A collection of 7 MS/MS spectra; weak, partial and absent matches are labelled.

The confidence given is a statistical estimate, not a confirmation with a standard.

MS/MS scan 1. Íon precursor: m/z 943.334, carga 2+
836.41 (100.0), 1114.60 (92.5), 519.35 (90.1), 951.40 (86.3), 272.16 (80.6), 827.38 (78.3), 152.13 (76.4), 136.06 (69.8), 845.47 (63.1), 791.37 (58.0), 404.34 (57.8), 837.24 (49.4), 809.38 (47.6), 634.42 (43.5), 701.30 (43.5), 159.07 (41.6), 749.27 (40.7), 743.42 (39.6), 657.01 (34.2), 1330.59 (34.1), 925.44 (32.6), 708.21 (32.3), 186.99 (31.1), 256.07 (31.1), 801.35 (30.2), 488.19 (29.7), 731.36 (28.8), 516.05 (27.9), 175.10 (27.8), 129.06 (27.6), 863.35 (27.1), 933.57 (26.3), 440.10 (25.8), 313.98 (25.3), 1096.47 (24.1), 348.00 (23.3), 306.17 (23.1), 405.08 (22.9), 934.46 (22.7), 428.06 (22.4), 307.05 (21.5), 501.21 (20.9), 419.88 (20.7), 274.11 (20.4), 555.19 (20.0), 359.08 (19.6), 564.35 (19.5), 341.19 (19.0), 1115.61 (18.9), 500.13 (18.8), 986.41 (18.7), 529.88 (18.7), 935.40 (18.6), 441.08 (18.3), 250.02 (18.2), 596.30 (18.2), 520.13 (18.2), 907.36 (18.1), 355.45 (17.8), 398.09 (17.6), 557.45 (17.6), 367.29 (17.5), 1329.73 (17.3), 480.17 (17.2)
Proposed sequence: DASS[Phospho]DSEYDSDDDRTK
Conf.: moderate
Other possibilities: DASSDS[Phospho]EYDSDDDRTK (very low); DAS[Phospho]SDSEYDSDDDRTK (very low)
These differ only in where the modification sits.
Ion assignments for the first candidate:
836.41 (100.0) <y7>, 1114.60 (92.5) <y9>, 519.35 (90.1) <y4>, 951.40 (86.3) <y8>, 272.16 (80.6) <none>, 827.38 (78.3) <none>, 152.13 (76.4) <none>, 136.06 (69.8) <Y immonium>, 845.47 (63.1) <none>, 791.37 (58.0) <none>, 404.34 (57.8) <y3>, 837.24 (49.4) <y7 isotope>, 809.38 (47.6) <none>, 634.42 (43.5) <y5>, 701.30 (43.5) <none>, 159.07 (41.6) <a2>, 749.27 (40.7) <y6>, 743.42 (39.6) <none>, 657.01 (34.2) <none>, 1330.59 (34.1) <y11>, 925.44 (32.6) <none>, 708.21 (32.3) <none>, 186.99 (31.1) <b2>, 256.07 (31.1) <b3-H2O>, 801.35 (30.2) <y14-H3PO4++>, 488.19 (29.7) <none>, 731.36 (28.8) <y6-H2O>, 516.05 (27.9) <none>, 175.10 (27.8) <none>, 129.06 (27.6) <y1-H2O>, 863.35 (27.1) <none>, 933.57 (26.3) <none>, 440.10 (25.8) <none>, 313.98 (25.3) <none>, 1096.47 (24.1) <y9-H2O>, 348.00 (23.3) <none>, 306.17 (23.1) <none>, 405.08 (22.9) <none>, 934.46 (22.7) <none>, 428.06 (22.4) <none>, 307.05 (21.5) <none>, 501.21 (20.9) <none>, 419.88 (20.7) <none>, 274.11 (20.4) <b3>, 555.19 (20.0) <none>, 359.08 (19.6) <none>, 564.35 (19.5) <none>, 341.19 (19.0) <none>, 1115.61 (18.9) <y9 isotope>, 500.13 (18.8) <none>, 986.41 (18.7) <none>, 529.88 (18.7) <none>, 935.40 (18.6) <none>, 441.08 (18.3) <none>, 250.02 (18.2) <none>, 596.30 (18.2) <none>, 520.13 (18.2) <none>, 907.36 (18.1) <a8>, 355.45 (17.8) <none>, 398.09 (17.6) <none>, 557.45 (17.6) <none>, 367.29 (17.5) <none>, 1329.73 (17.3) <none>, 480.17 (17.2) <none>

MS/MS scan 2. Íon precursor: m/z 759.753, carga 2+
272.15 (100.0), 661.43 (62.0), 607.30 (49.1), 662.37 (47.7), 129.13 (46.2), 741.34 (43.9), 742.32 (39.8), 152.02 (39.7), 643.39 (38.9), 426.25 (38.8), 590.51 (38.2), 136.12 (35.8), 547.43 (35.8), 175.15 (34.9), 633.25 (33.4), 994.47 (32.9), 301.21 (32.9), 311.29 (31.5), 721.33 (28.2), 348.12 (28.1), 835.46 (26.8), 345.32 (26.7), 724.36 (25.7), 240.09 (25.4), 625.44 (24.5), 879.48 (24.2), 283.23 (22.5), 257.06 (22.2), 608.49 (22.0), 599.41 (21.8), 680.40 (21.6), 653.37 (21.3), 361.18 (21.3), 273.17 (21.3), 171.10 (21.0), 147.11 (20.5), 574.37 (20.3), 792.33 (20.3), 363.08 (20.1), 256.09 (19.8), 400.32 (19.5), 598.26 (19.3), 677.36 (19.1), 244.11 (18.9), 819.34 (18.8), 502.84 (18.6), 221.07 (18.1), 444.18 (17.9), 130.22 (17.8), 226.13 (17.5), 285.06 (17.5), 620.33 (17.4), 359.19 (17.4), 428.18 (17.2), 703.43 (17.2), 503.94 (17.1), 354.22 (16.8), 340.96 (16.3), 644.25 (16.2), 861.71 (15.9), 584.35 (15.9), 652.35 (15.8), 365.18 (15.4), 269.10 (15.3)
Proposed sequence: S[Phospho]TSADSAS[Phospho]SSDTSR
Conf.: very low
Other possibilities: ST[Phospho]SADSAS[Phospho]SSDTSR (very low); S[Phospho]TSADSASSS[Phospho]DTSR (very low); S[Phospho]TSADSASSSDTS[Phospho]R (very low)
These differ only in where the modification sits.
Ion assignments for the first candidate:
272.15 (100.0) <none>, 661.43 (62.0) <none>, 607.30 (49.1) <none>, 662.37 (47.7) <none>, 129.13 (46.2) <none>, 741.34 (43.9) <none>, 742.32 (39.8) <none>, 152.02 (39.7) <none>, 643.39 (38.9) <none>, 426.25 (38.8) <none>, 590.51 (38.2) <none>, 136.12 (35.8) <none>, 547.43 (35.8) <none>, 175.15 (34.9) <y1>, 633.25 (33.4) <none>, 994.47 (32.9) <y10-H3PO4>, 301.21 (32.9) <none>, 311.29 (31.5) <none>, 721.33 (28.2) <y7-H3PO4>, 348.12 (28.1) <none>, 835.46 (26.8) <none>, 345.32 (26.7) <none>, 724.36 (25.7) <none>, 240.09 (25.4) <none>, 625.44 (24.5) <none>, 879.48 (24.2) <y9-H3PO4>, 283.23 (22.5) <none>, 257.06 (22.2) <none>, 608.49 (22.0) <none>, 599.41 (21.8) <none>, 680.40 (21.6) <none>, 653.37 (21.3) <none>, 361.18 (21.3) <none>, 273.17 (21.3) <none>, 171.10 (21.0) <b2-H3PO4>, 147.11 (20.5) <none>, 574.37 (20.3) <none>, 792.33 (20.3) <y8-H3PO4>, 363.08 (20.1) <y3>, 256.09 (19.8) <none>, 400.32 (19.5) <none>, 598.26 (19.3) <none>, 677.36 (19.1) <none>, 244.11 (18.9) <y2-H2O>, 819.34 (18.8) <y7>, 502.84 (18.6) <none>, 221.07 (18.1) <none>, 444.18 (17.9) <b5-H3PO4>, 130.22 (17.8) <none>, 226.13 (17.5) <none>, 285.06 (17.5) <none>, 620.33 (17.4) <none>, 359.19 (17.4) <none>, 428.18 (17.2) <none>, 703.43 (17.2) <none>, 503.94 (17.1) <none>, 354.22 (16.8) <none>, 340.96 (16.3) <none>, 644.25 (16.2) <none>, 861.71 (15.9) <none>, 584.35 (15.9) <none>, 652.35 (15.8) <y6>, 365.18 (15.4) <none>, 269.10 (15.3) <b2>

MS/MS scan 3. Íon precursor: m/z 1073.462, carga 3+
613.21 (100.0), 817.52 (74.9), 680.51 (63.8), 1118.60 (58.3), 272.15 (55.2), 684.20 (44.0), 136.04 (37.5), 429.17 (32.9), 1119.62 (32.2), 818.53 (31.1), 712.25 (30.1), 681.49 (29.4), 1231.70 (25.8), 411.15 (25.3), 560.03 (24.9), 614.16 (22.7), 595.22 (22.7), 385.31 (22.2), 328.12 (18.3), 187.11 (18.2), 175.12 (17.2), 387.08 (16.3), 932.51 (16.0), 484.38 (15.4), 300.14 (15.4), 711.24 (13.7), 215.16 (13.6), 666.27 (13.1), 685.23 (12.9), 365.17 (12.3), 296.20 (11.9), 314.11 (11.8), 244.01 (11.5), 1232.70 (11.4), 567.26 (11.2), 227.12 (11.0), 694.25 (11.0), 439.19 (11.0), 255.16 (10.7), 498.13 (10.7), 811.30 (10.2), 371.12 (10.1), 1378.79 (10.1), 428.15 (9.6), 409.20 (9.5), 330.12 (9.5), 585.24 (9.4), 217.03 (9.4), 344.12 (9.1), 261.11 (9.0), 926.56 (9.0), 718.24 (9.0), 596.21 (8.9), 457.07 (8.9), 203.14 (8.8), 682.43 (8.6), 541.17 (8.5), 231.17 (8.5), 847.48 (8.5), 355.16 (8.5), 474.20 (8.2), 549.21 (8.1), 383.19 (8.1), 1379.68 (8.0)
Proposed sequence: [Gln->pyro-Glu]-QDSDS[Phospho]DVVDVEDTEQDFIGEDHPVVIPR
Conf.: high
Modified residues: cyclisation to pyroglutamate on the N-terminus and phosphorylation on S5
Ion assignments:
613.21 (100.0) <b6-H3PO4>, 817.52 (74.9) <y7>, 680.51 (63.8) <y6>, 1118.60 (58.3) <y10>, 272.15 (55.2) <y2>, 684.20 (44.0) <b12++>, 136.04 (37.5) <none>, 429.17 (32.9) <b4>, 1119.62 (32.2) <y10 isotope>, 818.53 (31.1) <y7 isotope>, 712.25 (30.1) <b7-H3PO4>, 681.49 (29.4) <y6 isotope>, 1231.70 (25.8) <y11>, 411.15 (25.3) <b4-H2O>, 560.03 (24.9) <y10++>, 614.16 (22.7) <b6-H3PO4 isotope>, 595.22 (22.7) <none>, 385.31 (22.2) <y3>, 328.12 (18.3) <none>, 187.11 (18.2) <none>, 175.12 (17.2) <y1>, 387.08 (16.3) <none>, 932.51 (16.0) <y8>, 484.38 (15.4) <y4>, 300.14 (15.4) <none>, 711.24 (13.7) <b6>, 215.16 (13.6) <none>, 666.27 (13.1) <none>, 685.23 (12.9) <none>, 365.17 (12.3) <none>, 296.20 (11.9) <b3-H2O>, 314.11 (11.8) <b3>, 244.01 (11.5) <none>, 1232.70 (11.4) <y11 isotope>, 567.26 (11.2) <none>, 227.12 (11.0) <b2>, 694.25 (11.0) <none>, 439.19 (11.0) <none>, 255.16 (10.7) <y2-NH3>, 498.13 (10.7) <b5-H3PO4>, 811.30 (10.2) <b8-H3PO4 or y14++>, 371.12 (10.1) <none>, 1378.79 (10.1) <y12>, 428.15 (9.6) <none>, 409.20 (9.5) <none>, 330.12 (9.5) <none>, 585.24 (9.4) <none>, 217.03 (9.4) <none>, 344.12 (9.1) <none>, 261.11 (9.0) <none>, 926.56 (9.0) <y16++>, 718.24 (9.0) <none>, 596.21 (8.9) <none>, 457.07 (8.9) <none>, 203.14 (8.8) <none>, 682.43 (8.6) <none>, 541.17 (8.5) <none>, 231.17 (8.5) <none>, 847.48 (8.5) <none>, 355.16 (8.5) <none>, 474.20 (8.2) <none>, 549.21 (8.1) <none>, 383.19 (8.1) <none>, 1379.68 (8.0) <y12 isotope>

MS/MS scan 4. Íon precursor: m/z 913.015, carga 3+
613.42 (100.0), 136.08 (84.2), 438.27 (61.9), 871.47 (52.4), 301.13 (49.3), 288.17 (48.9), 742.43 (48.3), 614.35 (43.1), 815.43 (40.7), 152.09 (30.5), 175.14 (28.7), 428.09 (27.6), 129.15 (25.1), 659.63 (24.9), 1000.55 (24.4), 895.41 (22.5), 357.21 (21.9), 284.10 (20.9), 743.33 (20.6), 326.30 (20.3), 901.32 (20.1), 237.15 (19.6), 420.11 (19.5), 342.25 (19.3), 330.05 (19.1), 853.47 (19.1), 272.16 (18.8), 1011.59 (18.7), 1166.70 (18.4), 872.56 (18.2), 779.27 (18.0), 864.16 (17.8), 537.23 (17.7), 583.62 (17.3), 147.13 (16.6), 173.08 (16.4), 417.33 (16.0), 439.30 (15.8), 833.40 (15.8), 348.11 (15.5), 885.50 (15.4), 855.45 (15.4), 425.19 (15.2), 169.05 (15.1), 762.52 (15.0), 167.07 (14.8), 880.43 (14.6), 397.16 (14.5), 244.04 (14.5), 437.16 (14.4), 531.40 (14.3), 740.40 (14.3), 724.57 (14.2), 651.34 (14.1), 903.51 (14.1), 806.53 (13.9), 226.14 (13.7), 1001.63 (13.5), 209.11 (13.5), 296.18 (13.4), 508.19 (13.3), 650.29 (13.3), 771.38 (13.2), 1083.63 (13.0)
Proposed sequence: YHHVNSYDEDDT[Phospho]T[Phospho]EEEPVEIR
Conf.: very low
Other possibilities: YHHVNS[Phospho]YDEDDTT[Phospho]EEEPVEIR (very low); YHHVNS[Phospho]YDEDDT[Phospho]TEEEPVEIR (very low); YHHVNSY[Phospho]DEDDT[Phospho]TEEEPVEIR (very low)
These differ only in where the modification sits.
Ion assignments for the first candidate:
613.42 (100.0) <y5>, 136.08 (84.2) <Y immonium>, 438.27 (61.9) <b3>, 871.47 (52.4) <y7>, 301.13 (49.3) <b2>, 288.17 (48.9) <y2>, 742.43 (48.3) <y6>, 614.35 (43.1) <y5 isotope>, 815.43 (40.7) <none>, 152.09 (30.5) <none>, 175.14 (28.7) <y1>, 428.09 (27.6) <none>, 129.15 (25.1) <none>, 659.63 (24.9) <none>, 1000.55 (24.4) <y8>, 895.41 (22.5) <none>, 357.21 (21.9) <none>, 284.10 (20.9) <none>, 743.33 (20.6) <y6 isotope>, 326.30 (20.3) <b5++>, 901.32 (20.1) <b7>, 237.15 (19.6) <none>, 420.11 (19.5) <none>, 342.25 (19.3) <none>, 330.05 (19.1) <none>, 853.47 (19.1) <y7-H2O>, 272.16 (18.8) <none>, 1011.59 (18.7) <none>, 1166.70 (18.4) <none>, 872.56 (18.2) <y7 isotope>, 779.27 (18.0) <none>, 864.16 (17.8) <none>, 537.23 (17.7) <b4>, 583.62 (17.3) <none>, 147.13 (16.6) <none>, 173.08 (16.4) <none>, 417.33 (16.0) <y3>, 439.30 (15.8) <b3 isotope>, 833.40 (15.8) <none>, 348.11 (15.5) <none>, 885.50 (15.4) <none>, 855.45 (15.4) <none>, 425.19 (15.2) <none>, 169.05 (15.1) <none>, 762.52 (15.0) <none>, 167.07 (14.8) <none>, 880.43 (14.6) <prec-H3PO4+++>, 397.16 (14.5) <none>, 244.04 (14.5) <none>, 437.16 (14.4) <none>, 531.40 (14.3) <none>, 740.40 (14.3) <none>, 724.57 (14.2) <none>, 651.34 (14.1) <b5>, 903.51 (14.1) <none>, 806.53 (13.9) <none>, 226.14 (13.7) <none>, 1001.63 (13.5) <y8 isotope>, 209.11 (13.5) <y3++>, 296.18 (13.4) <none>, 508.19 (13.3) <none>, 650.29 (13.3) <none>, 771.38 (13.2) <none>, 1083.63 (13.0) <y9-H3PO4>

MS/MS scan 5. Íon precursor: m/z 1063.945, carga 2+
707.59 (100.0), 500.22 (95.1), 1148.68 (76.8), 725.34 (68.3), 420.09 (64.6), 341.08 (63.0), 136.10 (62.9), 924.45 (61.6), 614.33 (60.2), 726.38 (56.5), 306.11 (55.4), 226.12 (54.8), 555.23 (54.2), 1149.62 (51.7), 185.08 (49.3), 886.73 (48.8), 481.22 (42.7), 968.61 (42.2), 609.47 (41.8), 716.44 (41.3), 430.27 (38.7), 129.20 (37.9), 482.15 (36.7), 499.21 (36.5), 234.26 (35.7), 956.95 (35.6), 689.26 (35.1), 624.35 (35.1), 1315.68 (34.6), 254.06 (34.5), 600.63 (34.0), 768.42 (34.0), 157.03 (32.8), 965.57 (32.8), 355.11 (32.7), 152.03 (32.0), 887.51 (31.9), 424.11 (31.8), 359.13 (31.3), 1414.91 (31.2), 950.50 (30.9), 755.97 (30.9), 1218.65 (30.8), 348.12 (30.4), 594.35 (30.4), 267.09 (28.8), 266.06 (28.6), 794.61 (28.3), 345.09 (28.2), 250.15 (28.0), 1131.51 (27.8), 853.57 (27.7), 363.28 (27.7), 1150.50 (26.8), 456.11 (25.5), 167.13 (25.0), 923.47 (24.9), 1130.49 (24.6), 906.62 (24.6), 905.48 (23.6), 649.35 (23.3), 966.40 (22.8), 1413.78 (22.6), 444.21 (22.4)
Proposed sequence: no confident match

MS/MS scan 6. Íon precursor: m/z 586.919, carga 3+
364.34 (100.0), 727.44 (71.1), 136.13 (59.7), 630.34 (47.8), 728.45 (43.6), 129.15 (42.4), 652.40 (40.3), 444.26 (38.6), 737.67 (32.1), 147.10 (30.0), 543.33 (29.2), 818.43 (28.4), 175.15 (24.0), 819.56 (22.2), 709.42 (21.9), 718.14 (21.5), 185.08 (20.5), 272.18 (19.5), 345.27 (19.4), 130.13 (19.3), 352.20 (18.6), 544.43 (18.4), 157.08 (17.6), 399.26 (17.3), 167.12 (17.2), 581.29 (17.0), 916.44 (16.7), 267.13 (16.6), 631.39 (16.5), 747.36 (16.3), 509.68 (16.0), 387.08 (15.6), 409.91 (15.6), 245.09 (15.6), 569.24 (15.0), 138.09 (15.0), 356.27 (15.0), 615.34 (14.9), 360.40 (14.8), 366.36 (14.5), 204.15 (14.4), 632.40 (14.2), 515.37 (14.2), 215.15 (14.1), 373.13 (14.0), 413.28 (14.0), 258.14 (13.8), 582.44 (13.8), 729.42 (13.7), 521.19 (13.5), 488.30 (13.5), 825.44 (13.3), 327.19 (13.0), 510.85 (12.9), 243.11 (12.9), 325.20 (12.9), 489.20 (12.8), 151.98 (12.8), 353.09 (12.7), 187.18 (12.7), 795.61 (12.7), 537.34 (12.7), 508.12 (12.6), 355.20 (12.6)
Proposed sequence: AGGGRPSS[Phospho]PSPSVVS[Phospho]EK
Conf.: moderate
Other possibilities: AGGGRPS[Phospho]SPSPSVVS[Phospho]EK (very low); AGGGRPSSPS[Phospho]PSVVS[Phospho]EK (very low)
These differ only in where the modification sits.
Ion assignments for the first candidate:
364.34 (100.0) <y7-H3PO4++>, 727.44 (71.1) <y7-H3PO4>, 136.13 (59.7) <none>, 630.34 (47.8) <y6-H3PO4>, 728.45 (43.6) <none>, 129.15 (42.4) <b2>, 652.40 (40.3) <b8-H3PO4>, 444.26 (38.6) <y4-H3PO4>, 737.67 (32.1) <none>, 147.10 (30.0) <y1>, 543.33 (29.2) <y5-H3PO4>, 818.43 (28.4) <none>, 175.15 (24.0) <none>, 819.56 (22.2) <none>, 709.42 (21.9) <none>, 718.14 (21.5) <none>, 185.08 (20.5) <none>, 272.18 (19.5) <none>, 345.27 (19.4) <y3-H3PO4>, 130.13 (19.3) <none>, 352.20 (18.6) <none>, 544.43 (18.4) <none>, 157.08 (17.6) <none>, 399.26 (17.3) <b5>, 167.12 (17.2) <none>, 581.29 (17.0) <prec-H2O+++>, 916.44 (16.7) <none>, 267.13 (16.6) <none>, 631.39 (16.5) <y6-H3PO4 isotope>, 747.36 (16.3) <none>, 509.68 (16.0) <none>, 387.08 (15.6) <none>, 409.91 (15.6) <none>, 245.09 (15.6) <none>, 569.24 (15.0) <none>, 138.09 (15.0) <none>, 356.27 (15.0) <none>, 615.34 (14.9) <none>, 360.40 (14.8) <none>, 366.36 (14.5) <none>, 204.15 (14.4) <none>, 632.40 (14.2) <none>, 515.37 (14.2) <none>, 215.15 (14.1) <none>, 373.13 (14.0) <none>, 413.28 (14.0) <none>, 258.14 (13.8) <none>, 582.44 (13.8) <none>, 729.42 (13.7) <none>, 521.19 (13.5) <none>, 488.30 (13.5) <none>, 825.44 (13.3) <y7>, 327.19 (13.0) <none>, 510.85 (12.9) <none>, 243.11 (12.9) <b4>, 325.20 (12.9) <none>, 489.20 (12.8) <none>, 151.98 (12.8) <none>, 353.09 (12.7) <none>, 187.18 (12.7) <none>, 795.61 (12.7) <y16-H3PO4++>, 537.34 (12.7) <none>, 508.12 (12.6) <none>, 355.20 (12.6) <none>

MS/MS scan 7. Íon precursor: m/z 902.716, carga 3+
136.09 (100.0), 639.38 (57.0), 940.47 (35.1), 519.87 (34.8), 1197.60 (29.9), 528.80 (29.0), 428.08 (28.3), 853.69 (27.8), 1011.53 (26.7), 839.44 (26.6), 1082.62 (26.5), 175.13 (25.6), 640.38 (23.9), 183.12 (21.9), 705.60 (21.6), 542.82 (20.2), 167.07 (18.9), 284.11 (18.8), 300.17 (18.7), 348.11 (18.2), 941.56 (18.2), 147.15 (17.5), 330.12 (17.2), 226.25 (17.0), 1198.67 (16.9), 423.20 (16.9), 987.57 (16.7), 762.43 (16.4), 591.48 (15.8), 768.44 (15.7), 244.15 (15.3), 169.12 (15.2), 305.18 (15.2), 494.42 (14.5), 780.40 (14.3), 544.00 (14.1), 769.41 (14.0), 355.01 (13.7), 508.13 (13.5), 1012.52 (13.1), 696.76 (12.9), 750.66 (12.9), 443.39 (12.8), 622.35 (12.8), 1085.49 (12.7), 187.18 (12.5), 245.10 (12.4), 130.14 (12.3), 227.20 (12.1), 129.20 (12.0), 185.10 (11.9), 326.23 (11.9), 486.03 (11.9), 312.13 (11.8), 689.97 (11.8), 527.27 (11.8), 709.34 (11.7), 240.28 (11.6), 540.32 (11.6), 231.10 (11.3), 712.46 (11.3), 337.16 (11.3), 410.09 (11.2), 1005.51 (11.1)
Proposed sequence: unassigned

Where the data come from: This sample is of Mus musculus origin. Recorded on Orbitrap Fusion Lumos. Fragment masses are of low resolution, good to about 0.5 m/z.